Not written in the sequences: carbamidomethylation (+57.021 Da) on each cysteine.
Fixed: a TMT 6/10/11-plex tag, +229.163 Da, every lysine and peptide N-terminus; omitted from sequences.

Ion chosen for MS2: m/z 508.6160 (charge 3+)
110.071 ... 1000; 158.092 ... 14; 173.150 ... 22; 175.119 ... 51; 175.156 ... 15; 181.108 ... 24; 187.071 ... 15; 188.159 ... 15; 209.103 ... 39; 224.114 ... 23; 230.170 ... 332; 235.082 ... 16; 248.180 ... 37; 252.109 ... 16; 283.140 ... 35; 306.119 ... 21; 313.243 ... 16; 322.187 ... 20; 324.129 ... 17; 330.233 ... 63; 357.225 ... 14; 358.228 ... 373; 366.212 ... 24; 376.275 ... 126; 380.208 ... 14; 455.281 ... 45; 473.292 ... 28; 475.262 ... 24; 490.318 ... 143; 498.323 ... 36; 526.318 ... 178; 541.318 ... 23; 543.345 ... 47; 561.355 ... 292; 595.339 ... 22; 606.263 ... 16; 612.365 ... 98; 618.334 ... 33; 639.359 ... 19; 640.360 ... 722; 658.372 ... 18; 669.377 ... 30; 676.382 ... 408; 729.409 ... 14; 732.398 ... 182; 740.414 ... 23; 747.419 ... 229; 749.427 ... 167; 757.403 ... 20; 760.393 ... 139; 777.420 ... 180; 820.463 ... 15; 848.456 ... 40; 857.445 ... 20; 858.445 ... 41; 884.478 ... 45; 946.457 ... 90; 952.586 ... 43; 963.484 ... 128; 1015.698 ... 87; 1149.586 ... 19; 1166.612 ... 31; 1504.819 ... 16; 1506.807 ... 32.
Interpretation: QPANHADANK
ID confidence: confident, 99%
Not ruled out: none
PTMs: only the fixed ones; Molecular formula: C59[13C]8H108N18[15N]2O20; Theoretical neutral mass: 1522.8258 Da; Error: +0.3 ppm; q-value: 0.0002
Interpreted peaks:
110.071	H immonium
640.360	b4
676.382	y4
358.228	b1
230.170	cleaved tag
561.355	y3
747.419	y5
777.420	b5
526.318	b3
749.427	a5
490.318	y2
760.393	b5-17
963.484	b7
376.275	y1
612.365	a4
946.457	b7-17
330.233	a1
543.345	y3-18
455.281	b2
884.478	y6
848.456	b6
209.103	int HA
498.323	a3
283.140	int PAN
1166.612	y9
473.292	y2-17
181.108	int HA-28
224.114	int NH-28
1149.586	y9-17
658.372	y4-18
324.129	int HAD
252.109	int NH
606.263	int PANHAD
820.463	a6
187.071	int AD
380.208	b5-18(2+)
729.409	y5-18

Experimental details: The sample was taken from Staphylococcus aureus. Recorded for this sample: tmt mix: ticagrelor doses and temperatures (2D thermal proteome profiling). The digestion used trypsin. The instrument in this experiment was Q Exactive.